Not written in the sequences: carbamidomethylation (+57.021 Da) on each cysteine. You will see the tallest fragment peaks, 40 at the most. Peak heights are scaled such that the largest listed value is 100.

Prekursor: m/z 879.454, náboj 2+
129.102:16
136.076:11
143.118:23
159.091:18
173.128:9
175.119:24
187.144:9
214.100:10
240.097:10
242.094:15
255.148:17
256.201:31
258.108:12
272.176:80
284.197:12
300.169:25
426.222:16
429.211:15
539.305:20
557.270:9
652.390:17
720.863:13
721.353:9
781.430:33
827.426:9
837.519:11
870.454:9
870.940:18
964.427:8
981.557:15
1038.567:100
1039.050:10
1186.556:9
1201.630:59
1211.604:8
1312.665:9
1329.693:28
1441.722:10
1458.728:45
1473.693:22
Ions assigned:
| m/z | ion |
|---|---|
| 136.08 | immonium Y |
| 159.09 | immonium W |
| 175.12 | y1 |
| 240.10 | internal EQ-H2O |
| 258.11 | internal EQ |
| 272.18 | a2 |
| 300.17 | b2 |
| 426.22 | y3 |
| 429.21 | b3 |
| 539.31 | y4 |
| 557.27 | b4 |
| 652.39 | y5 |
| 720.86 | y12-H2O^2 |
| 721.35 | y12-NH3^2 |
| 781.43 | y6 |
| 870.45 | parent-H2O^2 |
| 870.94 | parent-NH3^2 |
| 981.56 | y8 |
| 1038.57 | y9 |
| 1201.63 | y10 |
| 1312.67 | y11-NH3 |
| 1329.69 | y11 |
| 1441.72 | y12-NH3 |
| 1458.73 | y12 |
Plausible peptides:
- WIEQYGTVEILNHR: high
Chemical formula: C80H120N22O23
Bond coverage: 10 of 13
Source protein: Oxysterol-binding protein-related protein 2 (OSBPL2, Q9H1P3)
Residues: 248-261
Taxon: Homo sapiens
Order not fixed by the main ion series: W1-I2, T7-V8, N12-H13

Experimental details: Sample from Homo sapiens. Recorded for this sample: run type: fraction series; strain: Hep3B; material: cells; health: hepatocellular carcinoma; method: Q Exactive, data-dependent LC-MS/MS; fraction: fraction 11. Spectra were acquired by HCD fragmentation.